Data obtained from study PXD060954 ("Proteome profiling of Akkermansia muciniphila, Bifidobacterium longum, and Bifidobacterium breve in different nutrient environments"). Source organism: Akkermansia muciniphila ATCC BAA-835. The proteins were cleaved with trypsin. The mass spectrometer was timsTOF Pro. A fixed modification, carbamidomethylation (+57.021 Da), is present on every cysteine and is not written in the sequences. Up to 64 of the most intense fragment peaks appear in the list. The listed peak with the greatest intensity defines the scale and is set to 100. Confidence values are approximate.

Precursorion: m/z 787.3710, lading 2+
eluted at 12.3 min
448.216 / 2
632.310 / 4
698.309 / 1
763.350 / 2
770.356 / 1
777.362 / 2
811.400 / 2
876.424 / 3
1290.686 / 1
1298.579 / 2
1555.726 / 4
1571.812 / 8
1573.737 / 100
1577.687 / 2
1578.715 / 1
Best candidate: FKGDSYIMGSAANGR (fairly confident)
Theoretical neutral mass: 1572.7355 Da
Protein match: Outer membrane autotransporter barrel domain protein (Amuc_0687, B2UPY9)
Location: 870-884
Protein's organism: Akkermansia muciniphila
Measured neutral mass: 1572.727 Da
Residues the ladder does not order: F1-K2, G3-D4, S5-Y6, G9-R15
Assignments:
448.216 / 2 (b4)
632.310 / 4 (y7)
698.309 / 1 (b6)
763.350 / 2 (y8)
770.356 / 1 (n/a)
777.362 / 2 (n/a)
811.400 / 2 (b7)
876.424 / 3 (y9)
1290.686 / 1 (n/a)
1298.579 / 2 (y13)
1555.726 / 4 (n/a)
1571.812 / 8 (n/a)
1573.737 / 100 (p)
1577.687 / 2 (n/a)
1578.715 / 1 (n/a)